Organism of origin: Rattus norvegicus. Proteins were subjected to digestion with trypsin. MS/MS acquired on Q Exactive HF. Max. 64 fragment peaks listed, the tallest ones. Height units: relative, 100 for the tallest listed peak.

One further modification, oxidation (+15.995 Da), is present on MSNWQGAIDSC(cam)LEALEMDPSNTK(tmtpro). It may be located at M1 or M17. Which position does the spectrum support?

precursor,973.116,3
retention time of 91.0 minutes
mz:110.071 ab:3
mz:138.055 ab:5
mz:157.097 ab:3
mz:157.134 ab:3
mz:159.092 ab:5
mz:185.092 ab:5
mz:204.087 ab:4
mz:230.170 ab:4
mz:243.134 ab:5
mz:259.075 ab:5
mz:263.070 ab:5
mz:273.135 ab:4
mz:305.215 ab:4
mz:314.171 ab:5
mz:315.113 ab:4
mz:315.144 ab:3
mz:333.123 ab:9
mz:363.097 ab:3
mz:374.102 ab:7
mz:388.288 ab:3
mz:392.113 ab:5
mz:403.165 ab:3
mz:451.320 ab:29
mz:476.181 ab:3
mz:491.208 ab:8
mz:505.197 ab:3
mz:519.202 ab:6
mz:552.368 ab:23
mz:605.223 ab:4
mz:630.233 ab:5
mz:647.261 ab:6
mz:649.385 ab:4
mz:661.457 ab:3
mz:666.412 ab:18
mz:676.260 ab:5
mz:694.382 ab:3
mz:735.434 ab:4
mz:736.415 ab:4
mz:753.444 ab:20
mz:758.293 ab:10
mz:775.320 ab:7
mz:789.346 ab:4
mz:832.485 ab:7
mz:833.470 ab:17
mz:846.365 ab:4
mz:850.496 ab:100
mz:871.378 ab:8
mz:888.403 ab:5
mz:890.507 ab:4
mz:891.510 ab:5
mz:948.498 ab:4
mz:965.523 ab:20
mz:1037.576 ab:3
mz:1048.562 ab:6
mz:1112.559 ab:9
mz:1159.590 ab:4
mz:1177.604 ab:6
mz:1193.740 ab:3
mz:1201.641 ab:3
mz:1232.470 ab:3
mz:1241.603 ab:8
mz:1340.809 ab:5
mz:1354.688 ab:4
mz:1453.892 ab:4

M17 bears the modification, and the peptide is MSNWQGAIDSC(cam)LEALEM(ox)DPSNTK(tmtpro). When tested against b3 at 333.123, y7 at 1112.559 and y8 at 1241.603, the placement at M17 holds and the placement at M1 does not.

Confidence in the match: 99%
Marked peaks:
- 850.496: y5
- 451.320: y1
- 552.368: y2
- 965.523: y6
- 753.444: y4
- 666.412: y3
- 833.470: y5-NH3
- 758.293: b7-NH3
- 1112.559: y7
- 333.123: b3
- 871.378: b8-NH3
- 491.208: a4
- 1241.603: y8
- 374.102: int(EM(ox)D-H2O)
- 832.485: y5-H2O
- 775.320: b7
- 1177.604: y8-CH4SO
- 1048.562: y7-CH4SO
- 519.202: b4
- 647.261: b5
- 630.233: b5-NH3
- 243.134: int(LE)
- 159.092: W immonium
- 185.092: int(PS)
- 314.171: int(LEA)
- 392.113: int(EM(ox)D)
- 888.403: b8
- 263.070: int(M(ox)D)
- 1354.688: y9
- 649.385: y3-NH3
- 948.498: y6-NH3
- 735.434: y4-H2O
- 305.215: cleaved tag
- 736.415: y4-NH3
- 315.113: b3-H2O
- 505.197: int(LEM(ox)D)
- 476.181: int(IDSC(cam))
- 403.165: int(C(cam)LE)
- 157.097: int(PS-CO)
- 315.144: int(WQ)
- 363.097: int(DSC(cam))